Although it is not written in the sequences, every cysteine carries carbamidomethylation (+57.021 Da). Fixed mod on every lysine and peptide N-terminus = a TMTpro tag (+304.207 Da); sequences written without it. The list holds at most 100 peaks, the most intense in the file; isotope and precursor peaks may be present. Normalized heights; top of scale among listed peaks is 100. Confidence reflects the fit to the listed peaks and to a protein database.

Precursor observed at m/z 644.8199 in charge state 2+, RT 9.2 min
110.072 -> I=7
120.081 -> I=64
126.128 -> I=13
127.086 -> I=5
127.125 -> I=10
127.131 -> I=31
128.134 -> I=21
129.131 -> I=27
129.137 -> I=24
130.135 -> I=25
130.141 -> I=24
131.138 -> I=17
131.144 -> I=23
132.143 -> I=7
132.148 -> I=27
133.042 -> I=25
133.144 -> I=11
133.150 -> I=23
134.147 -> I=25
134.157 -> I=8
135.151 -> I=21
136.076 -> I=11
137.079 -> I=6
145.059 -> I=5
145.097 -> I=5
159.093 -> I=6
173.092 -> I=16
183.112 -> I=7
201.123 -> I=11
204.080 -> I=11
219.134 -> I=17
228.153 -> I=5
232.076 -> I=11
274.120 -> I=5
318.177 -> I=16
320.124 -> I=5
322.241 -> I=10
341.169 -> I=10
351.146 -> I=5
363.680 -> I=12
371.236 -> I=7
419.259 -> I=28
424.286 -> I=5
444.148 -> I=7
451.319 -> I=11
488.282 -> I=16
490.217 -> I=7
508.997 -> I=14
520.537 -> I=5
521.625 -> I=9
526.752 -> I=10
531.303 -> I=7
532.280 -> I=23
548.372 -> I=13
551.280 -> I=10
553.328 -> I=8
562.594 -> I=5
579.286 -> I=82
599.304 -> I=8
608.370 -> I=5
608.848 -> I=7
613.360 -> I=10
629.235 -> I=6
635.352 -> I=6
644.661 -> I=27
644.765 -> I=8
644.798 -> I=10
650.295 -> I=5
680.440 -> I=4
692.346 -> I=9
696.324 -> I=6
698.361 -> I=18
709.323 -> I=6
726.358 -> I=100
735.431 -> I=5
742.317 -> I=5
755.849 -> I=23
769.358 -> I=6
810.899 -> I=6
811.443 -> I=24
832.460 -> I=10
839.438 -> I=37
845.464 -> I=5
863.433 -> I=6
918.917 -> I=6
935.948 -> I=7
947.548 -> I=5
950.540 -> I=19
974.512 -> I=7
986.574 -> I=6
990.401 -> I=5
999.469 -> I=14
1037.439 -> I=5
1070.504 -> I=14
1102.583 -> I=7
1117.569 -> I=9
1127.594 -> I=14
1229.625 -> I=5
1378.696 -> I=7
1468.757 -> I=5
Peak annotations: 219.134 y2, 419.259 b1, 579.286 b2, 726.358 b3, 839.438 b4, 999.469 b5, 1070.504 b6, 201.123 y2-H2O, 692.346 y6-H2O, 709.323 b3-NH3, 698.361 a3, 811.443 a4, 120.081 F immonium, 133.042 C(cam) immonium, 126.128 reporter, 127.125 reporter, 127.131 reporter, 128.134 reporter, 129.131 reporter, 129.137 reporter, 130.135 reporter, 130.141 reporter, 131.138 reporter, 131.144 reporter, 132.143 reporter, 132.148 reporter, 133.144 reporter, 133.150 reporter, 134.147 reporter, 134.157 reporter, 135.151 reporter
Proposed sequence: NCFLCATV
Assignment confidence: firm, 99%
Alternatives: nothing close
Theoretical neutral mass: 1287.6276 Da
Error: -1.8 ppm
Intensity explained: 57%
Species: Homo sapiens

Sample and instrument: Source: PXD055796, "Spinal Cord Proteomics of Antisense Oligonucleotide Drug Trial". Taxonomy: Homo sapiens. Experimental condition: run type: fraction series; material: spinal cord tissue; extract: high-pH reversed-phase peptide fraction; fraction: 87. Proteins were cut into peptides with trypsin. The instrument in this experiment was Orbitrap Astral; ions were fragmented by HCD.